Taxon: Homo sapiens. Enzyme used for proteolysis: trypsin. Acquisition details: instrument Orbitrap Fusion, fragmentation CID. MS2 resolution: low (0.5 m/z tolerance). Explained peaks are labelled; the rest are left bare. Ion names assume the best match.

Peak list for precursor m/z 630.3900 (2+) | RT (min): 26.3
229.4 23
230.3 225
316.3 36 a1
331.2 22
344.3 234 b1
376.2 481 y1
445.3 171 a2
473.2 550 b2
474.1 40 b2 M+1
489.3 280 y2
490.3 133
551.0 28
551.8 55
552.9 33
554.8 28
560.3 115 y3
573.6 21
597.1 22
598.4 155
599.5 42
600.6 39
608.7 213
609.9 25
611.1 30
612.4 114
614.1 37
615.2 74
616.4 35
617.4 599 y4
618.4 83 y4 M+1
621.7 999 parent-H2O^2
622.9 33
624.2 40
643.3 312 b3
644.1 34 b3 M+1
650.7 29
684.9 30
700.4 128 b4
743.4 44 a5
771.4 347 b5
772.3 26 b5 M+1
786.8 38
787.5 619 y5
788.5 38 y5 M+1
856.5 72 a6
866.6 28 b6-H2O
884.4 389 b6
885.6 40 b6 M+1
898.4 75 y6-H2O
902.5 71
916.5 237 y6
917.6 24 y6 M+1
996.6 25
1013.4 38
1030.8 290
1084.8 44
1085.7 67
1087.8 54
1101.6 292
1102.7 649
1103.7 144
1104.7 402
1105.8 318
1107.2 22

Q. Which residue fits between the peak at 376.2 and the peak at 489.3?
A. A difference of 113.1 is observed; it matches leucine or isoleucine (L/I), residue mass 113.1.

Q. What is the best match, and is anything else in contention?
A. [TMT6plex]-NEK[Acetyl]GALK[TMT6plex] [almost certain]

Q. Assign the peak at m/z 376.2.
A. That peak, m/z 376.2, is y1: the last residue (K), charge 1+.

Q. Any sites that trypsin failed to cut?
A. No site was missed.